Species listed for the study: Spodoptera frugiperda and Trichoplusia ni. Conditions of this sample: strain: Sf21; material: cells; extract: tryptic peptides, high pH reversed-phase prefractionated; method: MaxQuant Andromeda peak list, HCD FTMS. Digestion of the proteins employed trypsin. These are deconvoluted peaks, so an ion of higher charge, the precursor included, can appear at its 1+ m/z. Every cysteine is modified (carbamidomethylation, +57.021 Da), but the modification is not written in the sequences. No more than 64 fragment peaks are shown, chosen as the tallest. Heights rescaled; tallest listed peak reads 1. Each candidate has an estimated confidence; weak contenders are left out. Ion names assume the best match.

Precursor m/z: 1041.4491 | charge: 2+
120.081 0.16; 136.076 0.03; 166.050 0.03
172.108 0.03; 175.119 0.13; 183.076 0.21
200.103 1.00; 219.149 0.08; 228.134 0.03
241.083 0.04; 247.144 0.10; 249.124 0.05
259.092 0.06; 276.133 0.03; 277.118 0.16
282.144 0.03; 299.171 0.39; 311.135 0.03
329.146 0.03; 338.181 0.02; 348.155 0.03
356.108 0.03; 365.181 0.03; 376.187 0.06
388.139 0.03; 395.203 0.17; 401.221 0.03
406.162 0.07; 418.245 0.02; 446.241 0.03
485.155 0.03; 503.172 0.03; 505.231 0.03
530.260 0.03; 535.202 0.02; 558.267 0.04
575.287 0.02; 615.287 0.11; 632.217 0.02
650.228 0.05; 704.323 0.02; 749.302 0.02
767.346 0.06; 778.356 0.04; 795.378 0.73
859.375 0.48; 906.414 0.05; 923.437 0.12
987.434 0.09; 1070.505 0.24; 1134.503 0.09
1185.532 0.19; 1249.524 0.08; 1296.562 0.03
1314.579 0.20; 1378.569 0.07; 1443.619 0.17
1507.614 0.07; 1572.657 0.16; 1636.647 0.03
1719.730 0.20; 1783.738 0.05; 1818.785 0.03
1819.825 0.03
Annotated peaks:
F immonium: 120.081
Y immonium: 136.076
a2: 172.108
y1: 175.119
b2-17: 183.076
b2: 200.103
internal VF-28: 219.149
internal QV: 228.134
internal EE-18: 241.083
internal VF: 247.144
internal FE-28: 249.124
internal EE: 259.092
internal FQ: 276.133
internal FE: 277.118
b3-17: 282.144
b3: 299.171
y2: 338.181
internal VFE: 376.187
y3: 395.203
internal FEE: 406.162
a4: 418.245
b4: 446.241
internal VFEE: 505.231
internal FEEE: 535.202
y4: 558.267
b5: 575.287
y5: 615.287
b6: 704.323
y7-64: 795.378
y7: 859.375
y8-64: 923.437
y8: 987.434
y9-64: 1070.505
y9: 1134.503
y10-64: 1185.532
y10: 1249.524
y11-64: 1314.579
y11: 1378.569
y12-64: 1443.619
y12: 1507.614
y13-64: 1572.657
y13: 1636.647
y14-64: 1719.730
y14: 1783.738
y15-64: 1818.785
Putative IDs: {"AQVFEEEDFQPM(+15.99)GYGYR": "secure"}
Mods: oxidation on M12
Monoisotopic mass: 2080.8837 Da
Explained intensity: 91%
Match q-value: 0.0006
Protein match: Protein MAK10 homolog (SFRICE_008811, A0A2H1WHT0)
Measured neutral mass: 2080.884 Da
Residues the ladder does not order: A1-Q2, P11-M12